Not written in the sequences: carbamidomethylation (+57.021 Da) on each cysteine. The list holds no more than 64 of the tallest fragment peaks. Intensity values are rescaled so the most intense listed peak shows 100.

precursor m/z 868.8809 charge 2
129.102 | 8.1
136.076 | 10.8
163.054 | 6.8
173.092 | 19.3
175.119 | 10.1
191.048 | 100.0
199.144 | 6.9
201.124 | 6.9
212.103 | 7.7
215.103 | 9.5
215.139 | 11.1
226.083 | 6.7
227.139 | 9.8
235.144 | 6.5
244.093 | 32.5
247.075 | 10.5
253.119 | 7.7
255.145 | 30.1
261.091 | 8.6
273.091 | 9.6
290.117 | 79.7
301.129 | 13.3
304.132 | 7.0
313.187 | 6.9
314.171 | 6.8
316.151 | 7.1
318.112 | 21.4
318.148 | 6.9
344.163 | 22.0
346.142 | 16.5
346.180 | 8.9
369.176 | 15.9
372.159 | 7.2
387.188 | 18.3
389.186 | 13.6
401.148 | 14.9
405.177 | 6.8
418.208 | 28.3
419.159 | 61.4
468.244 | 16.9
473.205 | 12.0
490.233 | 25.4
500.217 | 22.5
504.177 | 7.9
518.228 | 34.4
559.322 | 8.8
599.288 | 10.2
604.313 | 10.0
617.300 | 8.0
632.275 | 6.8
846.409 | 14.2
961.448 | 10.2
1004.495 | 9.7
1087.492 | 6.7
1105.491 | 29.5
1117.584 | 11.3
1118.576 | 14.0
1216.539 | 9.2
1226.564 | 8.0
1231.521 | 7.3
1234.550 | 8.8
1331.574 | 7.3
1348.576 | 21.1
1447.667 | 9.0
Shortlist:
1) [+43.0058]-M[+15.9949]VVNEGSDGGQSVYHV [99%]
PTMs: carbamylation on the N-terminus and oxidation on M1 | Elemental formula: C71H109N21O28S | Calculated mass: 1735.7472 Da | Explained intensity: 35% | Bonds covered: 8 of 15 | Protein match: Adenosine 5'-monophosphoramidase HINT1 (HINT1, P49773) | Species: Homo sapiens | Residues whose order the peaks leave open: N4-E5, G6-D8, G9-Q11, S12-V13, H15-V16
Assignments:
191.048: b1
290.117: b2
255.145: y2
1105.491: y11
418.208: y3
1348.576: y13
846.409: y8
389.186: b3
136.076: Y immonium
604.313: y5
313.187: int VVN
163.054: a1
632.275: b5

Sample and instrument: Organism: Homo sapiens. Fragmentation method: HCD.